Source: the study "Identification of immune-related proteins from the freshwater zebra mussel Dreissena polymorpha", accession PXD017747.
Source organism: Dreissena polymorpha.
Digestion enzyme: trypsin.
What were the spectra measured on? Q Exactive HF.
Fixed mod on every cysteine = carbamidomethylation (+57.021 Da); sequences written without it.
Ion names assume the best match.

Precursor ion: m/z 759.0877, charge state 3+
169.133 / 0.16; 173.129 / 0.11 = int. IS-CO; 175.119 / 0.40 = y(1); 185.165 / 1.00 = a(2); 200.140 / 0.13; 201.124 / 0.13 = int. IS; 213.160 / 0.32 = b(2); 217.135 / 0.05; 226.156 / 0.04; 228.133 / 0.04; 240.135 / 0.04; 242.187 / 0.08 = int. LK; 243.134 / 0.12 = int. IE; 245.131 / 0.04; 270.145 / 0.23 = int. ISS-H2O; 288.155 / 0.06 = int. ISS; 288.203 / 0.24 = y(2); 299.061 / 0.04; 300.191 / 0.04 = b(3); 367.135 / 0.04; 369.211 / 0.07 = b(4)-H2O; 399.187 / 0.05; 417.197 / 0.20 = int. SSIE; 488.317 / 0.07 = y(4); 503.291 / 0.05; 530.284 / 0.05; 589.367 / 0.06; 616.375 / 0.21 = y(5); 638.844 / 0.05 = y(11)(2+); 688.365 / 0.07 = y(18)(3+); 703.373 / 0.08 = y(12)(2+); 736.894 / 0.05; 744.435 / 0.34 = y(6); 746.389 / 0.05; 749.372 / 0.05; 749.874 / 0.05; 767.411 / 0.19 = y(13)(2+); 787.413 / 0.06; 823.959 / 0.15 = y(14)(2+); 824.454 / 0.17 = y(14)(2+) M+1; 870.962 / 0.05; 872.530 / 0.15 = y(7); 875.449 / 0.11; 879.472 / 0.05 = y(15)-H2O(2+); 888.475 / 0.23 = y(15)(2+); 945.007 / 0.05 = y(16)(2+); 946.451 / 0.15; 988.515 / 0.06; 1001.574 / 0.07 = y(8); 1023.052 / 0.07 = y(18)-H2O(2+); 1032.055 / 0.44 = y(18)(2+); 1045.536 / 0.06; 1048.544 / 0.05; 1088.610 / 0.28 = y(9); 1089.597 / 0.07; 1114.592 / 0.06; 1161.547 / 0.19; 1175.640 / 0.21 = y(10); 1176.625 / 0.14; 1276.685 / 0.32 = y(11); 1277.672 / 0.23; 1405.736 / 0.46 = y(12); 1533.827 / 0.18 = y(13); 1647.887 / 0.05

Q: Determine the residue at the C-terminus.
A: That is arginine (R).

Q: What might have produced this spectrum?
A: VISSIELKETSSEKQQSIIR
ID confidence: 0.99